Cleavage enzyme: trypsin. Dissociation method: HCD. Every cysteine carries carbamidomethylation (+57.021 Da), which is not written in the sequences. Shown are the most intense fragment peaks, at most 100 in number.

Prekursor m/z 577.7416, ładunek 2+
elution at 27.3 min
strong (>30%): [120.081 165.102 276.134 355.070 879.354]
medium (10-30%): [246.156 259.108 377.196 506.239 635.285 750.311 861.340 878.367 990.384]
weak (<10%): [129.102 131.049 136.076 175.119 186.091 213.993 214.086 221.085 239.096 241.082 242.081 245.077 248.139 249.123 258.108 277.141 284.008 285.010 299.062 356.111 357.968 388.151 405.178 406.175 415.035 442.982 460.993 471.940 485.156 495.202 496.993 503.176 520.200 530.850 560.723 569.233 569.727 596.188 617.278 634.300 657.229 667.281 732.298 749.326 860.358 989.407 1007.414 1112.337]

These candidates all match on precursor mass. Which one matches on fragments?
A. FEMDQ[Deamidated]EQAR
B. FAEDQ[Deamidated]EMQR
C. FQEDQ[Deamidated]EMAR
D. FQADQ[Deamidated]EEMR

Candidate C, FQEDQ[Deamidated]EMAR. The b and y ions that match come to 4 for A, 2 for B, 11 for C and 4 for D.

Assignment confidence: 99%
Peak annotations:
m/z 175.119: y_1
m/z 246.156: y_2
m/z 377.196: y_3
m/z 506.239: y_4
m/z 635.285: y_5
m/z 750.311: y_6
m/z 879.354: y_7
m/z 1007.414: y_8
m/z 276.134: b_2
m/z 405.178: b_3
m/z 520.200: b_4
m/z 617.278: y_5-H2O
m/z 732.298: y_6-H2O
m/z 861.340: y_7-H2O
m/z 989.407: y_8-H2O
m/z 990.384: y_8-NH3
m/z 495.202: y_8-H2O^2
m/z 259.108: b_2-NH3
m/z 388.151: b_3-NH3
m/z 503.176: b_4-NH3
m/z 248.139: a_2
m/z 569.233: parent-NH3^2
m/z 245.077: ED internal
m/z 258.108: QE internal
m/z 120.081: immonium F